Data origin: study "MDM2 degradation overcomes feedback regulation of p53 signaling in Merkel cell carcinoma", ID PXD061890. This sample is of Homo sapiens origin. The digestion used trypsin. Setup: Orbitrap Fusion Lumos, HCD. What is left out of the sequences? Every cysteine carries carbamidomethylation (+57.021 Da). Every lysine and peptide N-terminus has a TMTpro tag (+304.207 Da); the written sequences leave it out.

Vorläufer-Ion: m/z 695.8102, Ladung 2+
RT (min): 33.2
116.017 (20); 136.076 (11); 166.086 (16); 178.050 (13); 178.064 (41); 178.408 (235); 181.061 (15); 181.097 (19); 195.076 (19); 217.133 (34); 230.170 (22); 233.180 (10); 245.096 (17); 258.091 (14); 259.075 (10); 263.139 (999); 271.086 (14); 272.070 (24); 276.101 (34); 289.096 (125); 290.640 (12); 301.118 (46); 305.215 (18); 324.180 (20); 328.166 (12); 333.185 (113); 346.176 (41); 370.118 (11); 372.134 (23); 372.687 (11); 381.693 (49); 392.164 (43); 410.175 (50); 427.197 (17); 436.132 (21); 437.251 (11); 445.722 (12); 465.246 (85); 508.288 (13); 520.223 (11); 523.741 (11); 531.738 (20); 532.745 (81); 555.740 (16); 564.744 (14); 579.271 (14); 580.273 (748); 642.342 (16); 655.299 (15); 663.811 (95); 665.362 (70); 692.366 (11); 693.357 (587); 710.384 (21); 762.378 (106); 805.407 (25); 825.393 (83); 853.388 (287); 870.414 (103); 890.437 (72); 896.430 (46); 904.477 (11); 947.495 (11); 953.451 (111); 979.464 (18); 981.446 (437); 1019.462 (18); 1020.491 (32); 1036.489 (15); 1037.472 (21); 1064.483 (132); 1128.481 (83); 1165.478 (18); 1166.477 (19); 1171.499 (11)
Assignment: CDICQM[Oxidation]PF (prob. 0.99)
Formula: C52[13C]7H92N12[15N]2O18S3
Calculated monoisotopic mass: 1389.6052 Da
Mass error: +0.5 ppm
Matched intensity: 72%
Bond coverage: 7 of 7
Protein's organism: Homo sapiens
Observed mass: 1389.606 Da
Cleavage: one end was not made by the enzyme
Labelled peaks: 166.086 -> y1 | 245.096 -> int. M[Oxidation]P | 263.139 -> y2 | 276.101 -> int. QM[Oxidation] | 289.096 -> int. CQ | 305.215 -> cleaved tag | 346.176 -> y3-CH4SO | 392.164 -> y3-H2O | 410.175 -> y3 | 436.132 -> int. CQM[Oxidation] | 437.251 -> a1 | 465.246 -> b1 | 520.223 -> y4-H2O | 580.273 -> b2 | 663.811 -> precursor-CH4SO²⁺ | 665.362 -> a3 | 693.357 -> b3 | 825.393 -> a4 | 853.388 -> b4 | 953.451 -> a5 | 981.446 -> b5 | 1064.483 -> b6-CH4SO | 1128.481 -> b6